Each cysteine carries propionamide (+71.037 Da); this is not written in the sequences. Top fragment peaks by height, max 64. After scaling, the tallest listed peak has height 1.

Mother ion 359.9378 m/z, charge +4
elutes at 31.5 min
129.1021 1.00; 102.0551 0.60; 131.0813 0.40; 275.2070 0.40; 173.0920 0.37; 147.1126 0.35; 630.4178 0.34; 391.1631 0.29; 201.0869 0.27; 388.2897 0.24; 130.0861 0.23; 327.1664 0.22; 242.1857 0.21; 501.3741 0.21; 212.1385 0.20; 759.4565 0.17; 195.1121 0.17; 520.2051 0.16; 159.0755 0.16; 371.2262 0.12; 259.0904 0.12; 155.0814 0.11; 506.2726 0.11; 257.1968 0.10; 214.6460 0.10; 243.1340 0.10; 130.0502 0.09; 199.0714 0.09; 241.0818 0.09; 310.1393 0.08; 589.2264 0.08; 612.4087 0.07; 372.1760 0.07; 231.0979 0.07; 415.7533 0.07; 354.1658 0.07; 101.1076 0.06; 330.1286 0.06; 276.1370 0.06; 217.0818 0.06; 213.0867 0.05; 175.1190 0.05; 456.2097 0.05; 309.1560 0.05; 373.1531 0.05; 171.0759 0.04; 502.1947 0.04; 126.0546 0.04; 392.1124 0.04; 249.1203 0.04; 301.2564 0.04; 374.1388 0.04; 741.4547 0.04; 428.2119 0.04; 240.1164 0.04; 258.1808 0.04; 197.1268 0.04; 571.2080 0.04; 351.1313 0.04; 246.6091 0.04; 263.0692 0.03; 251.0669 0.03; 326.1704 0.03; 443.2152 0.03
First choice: KM(ox)DESAEELLKK
Confidence: very high, 99%
PTMs: oxidation on M2
Theoretical neutral mass: 1435.7228 Da
Intensity explained: 63%
Bond coverage: 10 of 11
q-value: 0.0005
Ions assigned:
129.1021 1.00 "y1-H2O"; 102.0551 0.60 "imm E"; 131.0813 0.40 "n/a"; 275.2070 0.40 "y2"; 173.0920 0.37 "n/a"; 147.1126 0.35 "y1"; 630.4178 0.34 "y5"; 391.1631 0.29 "b3"; 201.0869 0.27 "n/a"; 388.2897 0.24 "y3"; 130.0861 0.23 "y1-NH3"; 327.1664 0.22 "b3-CH4SO"; 242.1857 0.21 "n/a"; 501.3741 0.21 "y4"; 212.1385 0.20 "b2-CH4SO"; 759.4565 0.17 "y6"; 195.1121 0.17 "n/a"; 520.2051 0.16 "b4"; 159.0755 0.16 "n/a"; 371.2262 0.12 "y6-H2O++"; 259.0904 0.12 "n/a"; 155.0814 0.11 "n/a"; 506.2726 0.11 "n/a"; 257.1968 0.10 "y2-H2O"; 214.6460 0.10 "n/a"; 243.1340 0.10 "n/a"; 130.0502 0.09 "n/a"; 199.0714 0.09 "n/a"; 241.0818 0.09 "n/a"; 310.1393 0.08 "n/a"; 589.2264 0.08 "b5-H2O"; 612.4087 0.07 "y5-H2O"; 372.1760 0.07 "internal EEL"; 231.0979 0.07 "n/a"; 415.7533 0.07 "y7++"; 354.1658 0.07 "internal EEL-H2O"; 101.1076 0.06 "a1"; 330.1286 0.06 "internal AEE"; 276.1370 0.06 "b2"; 217.0818 0.06 "n/a"; 213.0867 0.05 "n/a"; 175.1190 0.05 "n/a"; 456.2097 0.05 "b4-CH4SO"; 309.1560 0.05 "n/a"; 373.1531 0.05 "b3-H2O"; 171.0759 0.04 "n/a"; 502.1947 0.04 "b4-H2O"; 126.0546 0.04 "n/a"; 392.1124 0.04 "internal M(ox)DE"; 249.1203 0.04 "n/a"; 301.2564 0.04 "n/a"; 374.1388 0.04 "b3-NH3"; 741.4547 0.04 "y6-H2O"; 428.2119 0.04 "n/a"; 240.1164 0.04 "n/a"; 258.1808 0.04 "y2-NH3"; 197.1268 0.04 "n/a"; 571.2080 0.04 "n/a"; 351.1313 0.04 "n/a"; 246.6091 0.04 "n/a"; 263.0692 0.03 "n/a"; 251.0669 0.03 "n/a"; 326.1704 0.03 "n/a"; 443.2152 0.03 "internal AEEL"

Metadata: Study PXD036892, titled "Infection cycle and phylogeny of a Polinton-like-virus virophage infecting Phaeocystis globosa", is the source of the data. Recorded for this sample: method: Q Exactive HF. The digestion used trypsin. The experiment used HCD for fragmentation.